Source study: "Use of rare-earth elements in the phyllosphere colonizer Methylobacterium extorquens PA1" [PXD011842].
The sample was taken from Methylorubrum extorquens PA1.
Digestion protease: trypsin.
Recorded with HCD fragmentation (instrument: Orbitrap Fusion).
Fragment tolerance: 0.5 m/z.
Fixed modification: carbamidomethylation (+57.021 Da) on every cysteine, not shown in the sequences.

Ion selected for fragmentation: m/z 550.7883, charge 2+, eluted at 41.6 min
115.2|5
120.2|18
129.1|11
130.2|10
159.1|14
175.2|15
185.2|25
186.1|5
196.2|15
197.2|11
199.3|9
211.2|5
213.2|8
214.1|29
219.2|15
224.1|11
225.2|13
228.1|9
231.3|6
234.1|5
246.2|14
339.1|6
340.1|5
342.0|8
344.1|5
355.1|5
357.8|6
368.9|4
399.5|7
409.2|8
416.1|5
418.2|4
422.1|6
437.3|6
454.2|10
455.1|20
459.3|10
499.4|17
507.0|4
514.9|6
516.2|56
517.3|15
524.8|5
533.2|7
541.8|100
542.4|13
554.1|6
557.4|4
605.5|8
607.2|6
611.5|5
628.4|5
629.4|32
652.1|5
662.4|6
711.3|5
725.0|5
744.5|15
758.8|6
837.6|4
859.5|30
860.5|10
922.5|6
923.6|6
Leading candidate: QLDDLGNVAR
P(correct): 99%
Alternative assignments: nothing close
PTMs: none
Elemental formula: C45H77N15O17
Calculated mass: 1099.5622 Da
Bonds covered: 7 of 9
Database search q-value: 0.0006
Source protein: Methyl-accepting chemotaxis protein (KEC54_15885, A0A2N9AQD0)
Protein's organism: Methylorubrum extorquens
Order not fixed by the main ion series: Q1-L2, N7-V8
What each peak is:
115.2|5 (unassigned)
120.2|18 (unassigned)
129.1|11 (unassigned)
130.2|10 (unassigned)
159.1|14 (unassigned)
175.2|15 (y1)
185.2|25 (unassigned)
186.1|5 (unassigned)
196.2|15 (unassigned)
197.2|11 (unassigned)
199.3|9 (unassigned)
211.2|5 (unassigned)
213.2|8 (unassigned)
214.1|29 (a2)
219.2|15 (unassigned)
224.1|11 (b2-18)
225.2|13 (b2-17)
228.1|9 (y2-18)
231.3|6 (unassigned)
234.1|5 (unassigned)
246.2|14 (y2)
339.1|6 (b3-18)
340.1|5 (unassigned)
342.0|8 (unassigned)
344.1|5 (unassigned)
355.1|5 (unassigned)
357.8|6 (unassigned)
368.9|4 (unassigned)
399.5|7 (unassigned)
409.2|8 (unassigned)
416.1|5 (unassigned)
418.2|4 (unassigned)
422.1|6 (unassigned)
437.3|6 (unassigned)
454.2|10 (b4-18)
455.1|20 (b4-17)
459.3|10 (y4)
499.4|17 (unassigned)
507.0|4 (unassigned)
514.9|6 (unassigned)
516.2|56 (y5)
517.3|15 (y5 M+1)
524.8|5 (unassigned)
533.2|7 (unassigned)
541.8|100 (p-18^2)
542.4|13 (unassigned)
554.1|6 (unassigned)
557.4|4 (unassigned)
605.5|8 (unassigned)
607.2|6 (unassigned)
611.5|5 (unassigned)
628.4|5 (unassigned)
629.4|32 (y6)
652.1|5 (unassigned)
662.4|6 (unassigned)
711.3|5 (unassigned)
725.0|5 (unassigned)
744.5|15 (y7)
758.8|6 (unassigned)
837.6|4 (b8-18)
859.5|30 (y8)
860.5|10 (y8 M+1)
922.5|6 (unassigned)
923.6|6 (unassigned)